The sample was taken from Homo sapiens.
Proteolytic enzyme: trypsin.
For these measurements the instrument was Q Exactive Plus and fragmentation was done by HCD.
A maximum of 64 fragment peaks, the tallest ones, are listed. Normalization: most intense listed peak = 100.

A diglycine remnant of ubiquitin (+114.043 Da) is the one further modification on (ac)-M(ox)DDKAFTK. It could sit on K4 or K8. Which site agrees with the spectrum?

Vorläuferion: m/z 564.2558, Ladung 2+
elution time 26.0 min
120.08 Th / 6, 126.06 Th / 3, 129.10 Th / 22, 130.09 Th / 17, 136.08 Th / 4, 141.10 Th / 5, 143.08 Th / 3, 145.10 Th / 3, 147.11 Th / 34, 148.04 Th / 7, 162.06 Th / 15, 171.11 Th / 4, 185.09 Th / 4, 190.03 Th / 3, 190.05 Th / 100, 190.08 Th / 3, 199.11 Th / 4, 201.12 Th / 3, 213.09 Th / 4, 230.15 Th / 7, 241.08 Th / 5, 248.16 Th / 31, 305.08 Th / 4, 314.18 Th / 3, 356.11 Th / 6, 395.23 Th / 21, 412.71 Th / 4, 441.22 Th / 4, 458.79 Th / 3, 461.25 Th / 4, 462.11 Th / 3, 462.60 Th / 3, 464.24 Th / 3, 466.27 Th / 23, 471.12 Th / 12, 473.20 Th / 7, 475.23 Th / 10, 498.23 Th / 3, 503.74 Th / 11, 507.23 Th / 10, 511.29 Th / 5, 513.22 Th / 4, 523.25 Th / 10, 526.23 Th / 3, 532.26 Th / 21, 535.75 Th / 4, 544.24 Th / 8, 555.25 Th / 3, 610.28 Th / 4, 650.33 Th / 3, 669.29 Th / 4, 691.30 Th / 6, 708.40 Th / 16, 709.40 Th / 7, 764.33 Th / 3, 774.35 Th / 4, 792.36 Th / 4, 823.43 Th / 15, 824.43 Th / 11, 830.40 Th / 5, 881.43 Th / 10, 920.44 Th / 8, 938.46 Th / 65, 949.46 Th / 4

Ion(s) y1 at 147.11, y2 at 248.16 and y4 at 466.27: match for K4, no match for K8. The modification lies on K4, hence (ac)-M(ox)DDK(gg)AFTK.

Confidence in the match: 99%
Peaks accounted for: 147.11 is y1, 248.16 is y2, 395.23 is y3, 466.27 is y4, 708.40 is y5, 823.43 is y6, 938.46 is y7, 190.05 is b1, 305.08 is b2, 129.10 is y1-H2O, 130.09 is y1-NH3, 230.15 is y2-H2O, 920.44 is y7-H2O, 241.08 is b2-CH4SO, 356.11 is b3-CH4SO, 669.29 is b5-CH4SO, 162.06 is a1, 532.26 is precursor-CH4SO++, 555.25 is precursor-H2O++, 314.18 is internal K(gg)A, 461.25 is internal K(gg)AF, 473.20 is internal DDK(gg), 544.24 is internal DDK(gg)A, 120.08 is imm. F